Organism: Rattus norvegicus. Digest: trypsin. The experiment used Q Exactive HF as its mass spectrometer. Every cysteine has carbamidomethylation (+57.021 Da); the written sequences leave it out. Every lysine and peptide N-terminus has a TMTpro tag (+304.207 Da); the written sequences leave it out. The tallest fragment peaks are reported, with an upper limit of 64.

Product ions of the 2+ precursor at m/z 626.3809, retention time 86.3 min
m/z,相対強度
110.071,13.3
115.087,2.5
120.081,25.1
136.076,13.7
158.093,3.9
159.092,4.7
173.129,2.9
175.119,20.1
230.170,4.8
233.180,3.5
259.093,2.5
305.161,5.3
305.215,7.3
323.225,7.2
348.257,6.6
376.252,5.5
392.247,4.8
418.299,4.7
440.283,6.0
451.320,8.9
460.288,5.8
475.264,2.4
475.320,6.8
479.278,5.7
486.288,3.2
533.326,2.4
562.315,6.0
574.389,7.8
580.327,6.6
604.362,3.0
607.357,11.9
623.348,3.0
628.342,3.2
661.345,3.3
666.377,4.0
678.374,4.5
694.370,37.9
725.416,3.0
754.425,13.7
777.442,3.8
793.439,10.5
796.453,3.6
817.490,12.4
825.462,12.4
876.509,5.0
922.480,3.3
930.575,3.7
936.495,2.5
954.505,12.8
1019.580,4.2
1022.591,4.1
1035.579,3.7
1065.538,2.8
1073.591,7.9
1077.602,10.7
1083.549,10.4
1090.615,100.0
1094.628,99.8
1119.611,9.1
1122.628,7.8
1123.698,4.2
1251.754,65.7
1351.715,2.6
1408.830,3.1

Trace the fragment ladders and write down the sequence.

The precursor appears at m/z 626.3809 with charge 2+; its neutral mass is 1250.747 Da.

Start at 19.018 (water plus a proton) and follow the y series from the C-terminus:
y1 175.119: +156.101 = R
y 678.374: +503.255 = a stretch that the mass alone does not identify
y 777.442: +99.068 = V
y 876.509: +99.067 = V
From the last y ion to the intact peptide (MH+): 375.25 = A with the terminal +304.21

From a start of one proton (1.007), the b ions read from the N-terminal end:
b1 376.252: +375.245 = A with the terminal +304.21
b2 475.320: +99.068 = V
b3 574.389: +99.069 = V
b5 817.490: +243.101 = tentatively D + Q, or E + N, or G + W, order unknown
b6 930.575: +113.085 = L/I
Delta mass, final b ion to full peptide (MH+ minus water): 303.17 = tentatively F + R, order unknown

Joining the ladders at b 930.575 and y 175.119: 147.07 = F

What the steps support is AVV<gap 243.101>LFR; they leave the rest open. Mass does not tell L from I, so L stands for either.

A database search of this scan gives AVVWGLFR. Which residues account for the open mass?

243.101 = WG (calculated 243.101)
Its calculated mass is 1250.746 Da, and the precursor gives 1250.747.

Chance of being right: 99%
Ions assigned: 120.08 = F immonium | 158.09 = y1-NH3 | 159.09 = W immonium | 175.12 = y1 | 305.16 = y2-NH3 | 305.22 = whole tag | 348.26 = a1 | 376.25 = b1 | 475.26 = y4-NH3 | 475.32 = b2 | 574.39 = b3 | 661.35 = y5-NH3 | 678.37 = y5 | 777.44 = y6 | 817.49 = b5 | 876.51 = y7 | 930.58 = b6 | 1251.75 = parent